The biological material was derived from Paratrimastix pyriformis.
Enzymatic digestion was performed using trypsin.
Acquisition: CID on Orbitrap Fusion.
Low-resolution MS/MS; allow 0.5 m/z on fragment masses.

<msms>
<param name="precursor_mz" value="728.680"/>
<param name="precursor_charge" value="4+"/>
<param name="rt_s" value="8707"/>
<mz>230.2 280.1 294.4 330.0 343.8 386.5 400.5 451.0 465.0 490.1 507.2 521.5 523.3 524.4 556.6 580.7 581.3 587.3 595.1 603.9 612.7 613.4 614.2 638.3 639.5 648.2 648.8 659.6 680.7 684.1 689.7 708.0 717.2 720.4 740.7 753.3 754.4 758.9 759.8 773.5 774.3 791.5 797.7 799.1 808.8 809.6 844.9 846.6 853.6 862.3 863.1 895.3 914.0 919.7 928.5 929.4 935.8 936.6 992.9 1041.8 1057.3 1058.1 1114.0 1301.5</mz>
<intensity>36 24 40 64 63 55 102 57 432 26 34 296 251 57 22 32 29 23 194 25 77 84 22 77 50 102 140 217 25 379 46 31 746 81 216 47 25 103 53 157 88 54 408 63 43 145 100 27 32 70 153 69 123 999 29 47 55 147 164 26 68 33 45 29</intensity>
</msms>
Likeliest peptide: (+229.16)-K(+229.16)VIELFEDIAANK(+229.16)DDFK(+229.16)
Assignment confidence: near certain
Modifications: a TMT 6/10/11-plex tag on the N-terminus, a TMT 6/10/11-plex tag on K1, a TMT 6/10/11-plex tag on K13 and a TMT 6/10/11-plex tag on K17 | Elemental formula: C123[13C]16H223N25[15N]4O37 | Share of listed intensity explained: 59% | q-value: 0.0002 | Order not shown by the fragments: N12-K13, F16-K17
Peak labels: {"b1²⁺": 294.4, "b2²⁺": 343.8, "b3²⁺": 400.5, "b4²⁺": 465.0, "b5²⁺": 521.5, "y2": 523.3, "y2 isotope": 524.4, "b1": 587.3, "b6²⁺": 595.1, "y3": 638.3, "y7²⁺": 648.8, "b7²⁺": 659.6, "y8²⁺": 684.1, "b8²⁺": 717.2, "b13³⁺": 720.4, "y9²⁺": 740.7, "y4": 753.3, "y4 isotope": 754.4, "b14³⁺": 758.9, "b9²⁺": 773.5, "y10²⁺": 797.7, "b11²⁺": 844.9, "b4": 928.5, "y13²⁺": 992.9, "b5": 1041.8, "y14²⁺": 1057.3}